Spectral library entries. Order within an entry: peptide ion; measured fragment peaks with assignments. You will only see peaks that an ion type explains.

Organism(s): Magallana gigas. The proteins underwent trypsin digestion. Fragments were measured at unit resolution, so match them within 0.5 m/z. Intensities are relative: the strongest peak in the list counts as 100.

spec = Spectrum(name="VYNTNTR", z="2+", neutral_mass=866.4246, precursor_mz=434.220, mz_array=np.array([136.08, 235.18, 263.19, 276.25, 377.25, 384.73, 390.30, 425.39, 478.22, 491.26, 492.26, 587.27, 592.29, 605.29, 606.26, 768.37, 769.35]), intensity_array=np.array([7, 38, 31, 3, 6, 2, 5, 92, 3, 12, 2, 8, 2, 100, 24, 7, 2]), ion=["immonium Y", "a2", "b2", "y2", "b3", "y6 2+", "y3", "precursor-H2O 2+", "b4", "y4", "y4 M+1", "y5-H2O", "b5", "y5", "y5 M+1", "y6", "y6 M+1"])
Est. probability: 0.99